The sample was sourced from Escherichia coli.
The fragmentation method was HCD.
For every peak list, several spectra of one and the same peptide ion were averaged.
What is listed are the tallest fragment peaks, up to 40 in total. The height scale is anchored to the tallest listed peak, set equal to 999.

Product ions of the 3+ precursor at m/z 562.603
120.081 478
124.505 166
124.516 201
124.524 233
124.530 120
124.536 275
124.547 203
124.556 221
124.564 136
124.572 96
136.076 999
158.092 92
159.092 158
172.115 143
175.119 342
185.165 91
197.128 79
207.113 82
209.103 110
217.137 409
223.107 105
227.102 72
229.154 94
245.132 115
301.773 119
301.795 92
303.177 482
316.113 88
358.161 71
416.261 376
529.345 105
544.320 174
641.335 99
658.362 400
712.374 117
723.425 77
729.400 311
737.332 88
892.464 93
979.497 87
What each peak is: Y immonium at 136.076, y3 at 303.177, F immonium at 120.081, a2 at 217.137, y6 at 658.362, y4 at 416.261, y1 at 175.119, y7 at 729.400, y5 at 544.320, y7-NH3 at 712.374, b2 at 245.132, y6-NH3 at 641.335, y8 at 892.464, y1-NH3 at 158.092, int. EDA at 316.113, y9 at 979.497, int. LED at 358.161
First choice: MLEDAFSYANQLGAR - 99%
PTMs: none
Formula: C73H112N20O24S
Monoisotopic mass: 1684.7879 Da
From protein: Ribonucleoside-diphosphate reductase 2 subunit alpha (nrdE, P39452)
Protein's organism: Escherichia coli